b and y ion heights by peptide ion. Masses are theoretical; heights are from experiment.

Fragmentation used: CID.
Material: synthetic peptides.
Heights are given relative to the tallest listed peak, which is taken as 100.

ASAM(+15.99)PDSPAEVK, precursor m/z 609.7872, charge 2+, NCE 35
[1072.462, 4] [b11];
[989.461, 4] [y9];
[973.393, 6] [b10];
[844.351, 2] [b9];
[842.425, 100] [y8];
[745.373, 2] [y7];
[676.261, 2] [b7];
[630.346, 5] [y6];
[589.229, 2] [b6];
[574.269, 3] [y11++];
[543.314, 5] [y5];
[530.753, 10] [y10++];
[495.234, 21] [y9++];
[377.149, 26] [b4];
[315.676, 6] [y6++];
[246.181, 3] [y2];
[230.114, 2] [b3]

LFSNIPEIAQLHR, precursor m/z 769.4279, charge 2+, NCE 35
[1363.737, 2] [b12];
[1277.696, 2] [y11];
[1226.678, 2] [b11];
[1190.664, 2] [y10];
[1076.621, 3] [y9];
[985.535, 1] [b9];
[963.537, 100] [y8];
[914.498, 3] [b8];
[866.484, 2] [y7];
[737.442, 5] [y6];
[712.886, 3] [y12++];
[639.352, 7] [y11++];
[624.358, 7] [y5];
[595.836, 2] [y10++];
[575.319, 18] [b5];
[553.320, 4] [y4];
[538.814, 2] [y9++];
[482.272, 5] [y8++];
[462.235, 6] [b4];
[425.262, 3] [y3];
[312.178, 2] [y2];
[261.160, 1] [b2]

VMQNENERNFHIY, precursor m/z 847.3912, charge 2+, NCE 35
[1399.617, 4] [b11];
[1335.608, 3] [y10];
[1262.558, 24] [b10];
[1221.565, 2] [y9];
[1115.490, 5] [b9];
[1092.522, 6] [y8];
[1001.447, 3] [b8];
[978.479, 2] [y7];
[797.857, 6] [y12++];
[756.854, 100] [b12++];
[732.337, 8] [y11++];
[716.303, 1] [b6];
[700.312, 76] [b11++];
[693.336, 5] [y5];
[668.307, 4] [y10++];
[631.783, 2] [b10++];
[602.260, 2] [b5];
[579.293, 1] [y4];
[432.224, 4] [y3];
[295.165, 1] [y2]

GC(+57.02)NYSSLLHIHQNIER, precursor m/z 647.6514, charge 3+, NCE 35
[1046.549, 1] [y8];
[1032.457, 1] [b9];
[883.918, 4] [b15++];
[862.447, 100] [y14++];
[805.426, 35] [y13++];
[796.406, 5] [y6];
[782.314, 1] [b7];
[762.854, 1] [b13++];
[723.894, 66] [y12++];
[705.833, 2] [b12++];
[680.378, 19] [y11++];
[659.347, 3] [y5];
[641.803, 5] [b11++];
[636.862, 10] [y10++];
[582.198, 2] [b5];
[580.320, 8] [y9++];
[573.274, 1] [b10++];
[531.289, 2] [y4];
[523.778, 8] [y8++];
[516.732, 2] [b9++];
[495.166, 8] [b4];
[455.249, 2] [y7++];
[332.102, 2] [b3];
[218.059, 5] [b2]

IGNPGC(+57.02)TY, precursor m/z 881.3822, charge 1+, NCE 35
[768.298, 1] [y7];
[711.277, 12] [y6];
[700.308, 15] [b7];
[599.261, 13] [b6];
[597.234, 100] [y5];
[443.159, 2] [y3];
[439.230, 2] [b5]

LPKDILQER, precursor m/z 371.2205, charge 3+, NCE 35
[680.434, 2] [b6];
[567.350, 12] [b5];
[545.304, 2] [y4];
[499.785, 100] [y8++];
[469.271, 2] [b8++];
[454.266, 4] [b4];
[451.259, 38] [y7++];
[432.220, 48] [y3];
[404.750, 6] [b7++];
[387.211, 2] [y6++];
[340.721, 28] [b6++];
[339.239, 2] [b3];
[329.698, 2] [y5++];
[304.162, 12] [y2];
[284.179, 3] [b5++];
[273.156, 4] [y4++];
[216.614, 3] [y3++];
[211.144, 2] [b2];
[175.119, 9] [y1]